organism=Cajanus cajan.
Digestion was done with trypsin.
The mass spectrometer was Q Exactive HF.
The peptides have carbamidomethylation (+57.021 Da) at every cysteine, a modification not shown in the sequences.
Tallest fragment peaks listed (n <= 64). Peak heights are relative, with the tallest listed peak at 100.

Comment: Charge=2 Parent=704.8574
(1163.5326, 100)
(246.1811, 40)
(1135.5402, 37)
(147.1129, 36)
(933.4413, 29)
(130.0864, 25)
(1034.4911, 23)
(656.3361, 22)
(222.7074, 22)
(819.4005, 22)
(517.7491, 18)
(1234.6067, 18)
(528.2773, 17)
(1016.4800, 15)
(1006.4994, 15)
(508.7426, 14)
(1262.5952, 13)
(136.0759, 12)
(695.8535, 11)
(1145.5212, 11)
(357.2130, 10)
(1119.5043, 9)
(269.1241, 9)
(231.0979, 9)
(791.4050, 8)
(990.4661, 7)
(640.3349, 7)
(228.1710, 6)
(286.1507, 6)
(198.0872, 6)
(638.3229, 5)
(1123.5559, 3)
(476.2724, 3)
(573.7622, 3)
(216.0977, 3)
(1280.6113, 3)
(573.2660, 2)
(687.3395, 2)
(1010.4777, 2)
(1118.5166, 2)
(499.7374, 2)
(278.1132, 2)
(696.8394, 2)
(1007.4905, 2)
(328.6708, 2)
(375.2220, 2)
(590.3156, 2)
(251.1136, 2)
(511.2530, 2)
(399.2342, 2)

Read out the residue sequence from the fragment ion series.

The precursor ion (m/z 704.8574, charge 2+) has a neutral mass of 1407.700 Da.

In the y series, reading runs from the C-terminus and begins at water plus a proton (19.018):
y1 147.1129: +128.0951 = K
y2 246.1811: +99.0682 = V
y3 375.2220: +129.0409 = E
y4 476.2724: +101.0504 = T
y5 590.3156: +114.0432 = N
y ion 1010.4777: +420.1621 = a gap, not read here
y ion 1123.5559: +113.0782 = L/I
End of the y ladder to MH+: 285.15 = a gap (could be E + R, or V + W, in either order)

b series, N-terminal residue first, counted from a proton (1.007):
b2 286.1507: +285.1434 = a gap (could be E + R, or V + W, in either order)
b3 399.2342: +113.0835 = L/I
b4 528.2773: +129.0431 = E
b5 656.3361: +128.0588 = Q
b6 819.4005: +163.0644 = Y
b7 933.4413: +114.0408 = N
b8 1034.4911: +101.0498 = T
b9 1163.5326: +129.0415 = E
b10 1262.5952: +99.0626 = V
Remaining mass between the last b ion and MH+ - H2O: 128.10 = K

The steps fix <gap 285.1434>LEQYNTEVK, where a mass stands for residues that they leave open. L is written for L/I.

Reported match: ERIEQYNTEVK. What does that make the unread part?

Gap 285.1434 -> ER (285.144)
Whole peptide: calculated 1407.699 Da, measured 1407.700.

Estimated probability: 99%
Peak identities: y1-NH3 = 130.0864, imm. Y = 136.0759, y1 = 147.1129, NT-H2O internal = 198.0872, NT internal = 216.0977, y2-H2O = 228.1710, TE internal = 231.0979, y2 = 246.1811, b2-NH3 = 269.1241, YN internal = 278.1132, b2 = 286.1507, b5 2+ = 328.6708, y3-H2O = 357.2130, y3 = 375.2220, b3 = 399.2342, y4 = 476.2724, b8-H2O 2+ = 508.7426, b4-NH3 = 511.2530, b8 2+ = 517.7491, b4 = 528.2773, b9-H2O 2+ = 573.2660, b9-NH3 2+ = 573.7622, y5 = 590.3156, b5-H2O = 638.3229, y10 2+ = 640.3349, b5 = 656.3361, prec-H2O 2+ = 695.8535, a6 = 791.4050, b6 = 819.4005, b7 = 933.4413, a8 = 1006.4994, y8 = 1010.4777, b8-H2O = 1016.4800, b8 = 1034.4911, y9 = 1123.5559, a9 = 1135.5402, b9-H2O = 1145.5212, b9 = 1163.5326, a10 = 1234.6067, b10 = 1262.5952